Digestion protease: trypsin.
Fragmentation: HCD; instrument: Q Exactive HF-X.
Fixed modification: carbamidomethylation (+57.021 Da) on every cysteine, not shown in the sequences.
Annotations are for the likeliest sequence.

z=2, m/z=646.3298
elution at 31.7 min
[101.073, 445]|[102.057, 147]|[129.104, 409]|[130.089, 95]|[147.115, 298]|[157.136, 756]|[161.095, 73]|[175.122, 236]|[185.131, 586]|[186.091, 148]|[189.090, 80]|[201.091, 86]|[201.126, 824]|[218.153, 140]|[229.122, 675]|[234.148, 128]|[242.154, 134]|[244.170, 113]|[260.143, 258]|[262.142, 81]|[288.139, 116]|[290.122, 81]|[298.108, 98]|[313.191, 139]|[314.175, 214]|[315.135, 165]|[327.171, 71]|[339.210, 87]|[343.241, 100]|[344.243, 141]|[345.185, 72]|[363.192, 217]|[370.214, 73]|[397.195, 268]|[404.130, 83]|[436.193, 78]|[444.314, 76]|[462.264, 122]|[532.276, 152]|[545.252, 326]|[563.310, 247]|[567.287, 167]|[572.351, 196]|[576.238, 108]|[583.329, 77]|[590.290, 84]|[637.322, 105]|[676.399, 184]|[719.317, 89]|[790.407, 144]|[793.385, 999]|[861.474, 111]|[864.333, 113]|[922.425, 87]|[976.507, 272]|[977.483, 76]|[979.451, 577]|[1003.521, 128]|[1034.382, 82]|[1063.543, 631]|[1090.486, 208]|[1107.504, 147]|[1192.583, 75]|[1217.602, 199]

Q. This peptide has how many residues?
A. Number of residues: 12.

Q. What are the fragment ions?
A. 101.073 is immonium Q, 102.057 is immonium E, 129.104 is y1-H2O, 130.089 is y1-NH3, 147.115 is y1, 201.126 is a2, 229.122 is b2, 262.142 is y2, 345.185 is y3-H2O, 363.192 is y3, 462.264 is y4, 532.276 is y10++, 563.310 is y5, 637.322 is p-H2O++, 676.399 is y6, 861.474 is y8, 976.507 is y9, 1063.543 is y10, 1192.583 is y11

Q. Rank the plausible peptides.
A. VESN[Deamidated]GQLTVTDK
Conf.: 0.99

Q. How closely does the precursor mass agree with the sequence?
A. The mass error is +11.4 ppm, as the calculated m/z is 646.3224.

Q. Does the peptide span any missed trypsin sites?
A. Zero.

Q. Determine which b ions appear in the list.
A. b2.

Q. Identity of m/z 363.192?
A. The peak at m/z 363.192 is assigned to y3, which represents the last 3 residues (TDK), charge 1+.